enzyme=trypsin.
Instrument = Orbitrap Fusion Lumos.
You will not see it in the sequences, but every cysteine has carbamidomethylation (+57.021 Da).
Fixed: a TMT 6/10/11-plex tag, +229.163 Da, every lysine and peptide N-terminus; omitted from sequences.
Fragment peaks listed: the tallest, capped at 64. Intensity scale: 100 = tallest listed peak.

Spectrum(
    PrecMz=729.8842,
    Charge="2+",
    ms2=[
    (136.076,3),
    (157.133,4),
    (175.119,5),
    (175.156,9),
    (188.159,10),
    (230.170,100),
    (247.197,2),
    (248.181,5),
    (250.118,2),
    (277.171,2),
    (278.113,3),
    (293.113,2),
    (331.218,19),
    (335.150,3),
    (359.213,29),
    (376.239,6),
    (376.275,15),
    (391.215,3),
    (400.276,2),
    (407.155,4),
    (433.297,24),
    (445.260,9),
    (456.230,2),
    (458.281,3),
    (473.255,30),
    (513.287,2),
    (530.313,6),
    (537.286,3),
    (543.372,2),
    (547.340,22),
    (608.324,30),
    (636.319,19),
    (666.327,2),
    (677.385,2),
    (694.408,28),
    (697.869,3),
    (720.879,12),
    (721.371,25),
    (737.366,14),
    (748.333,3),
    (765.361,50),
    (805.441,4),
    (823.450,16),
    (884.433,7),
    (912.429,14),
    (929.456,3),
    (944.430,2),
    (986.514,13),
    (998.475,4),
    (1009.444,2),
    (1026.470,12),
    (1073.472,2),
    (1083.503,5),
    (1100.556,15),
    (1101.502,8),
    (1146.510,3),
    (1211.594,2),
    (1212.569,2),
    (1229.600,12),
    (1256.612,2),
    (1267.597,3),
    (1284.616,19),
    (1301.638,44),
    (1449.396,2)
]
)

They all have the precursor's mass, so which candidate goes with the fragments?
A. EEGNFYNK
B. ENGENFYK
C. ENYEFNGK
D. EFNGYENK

Option C. The matched b and y ions number 4 for A, 6 for B, 14 for C and 4 for D.

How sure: 0.99
Annotated peaks: 376.275 = y1, 433.297 = y2, 547.340 = y3, 694.408 = y4, 823.450 = y5, 986.514 = y6, 1100.556 = y7, 359.213 = b1, 473.255 = b2, 636.319 = b3, 765.361 = b4, 912.429 = b5, 1026.470 = b6, 1083.503 = b7, 530.313 = y3-NH3, 677.385 = y4-NH3, 805.441 = y5-H2O, 456.230 = b2-NH3, 748.333 = b4-NH3, 1009.444 = b6-NH3, 331.218 = a1, 445.260 = a2, 608.324 = a3, 737.366 = a4, 884.433 = a5, 998.475 = a6, 720.879 = p-H2O 2+, 721.371 = p-NH3 2+, 250.118 = int(NY-CO), 278.113 = int(NY), 293.113 = int(YE), 407.155 = int(NYE), 136.076 = imm Y, 230.170 = whole tag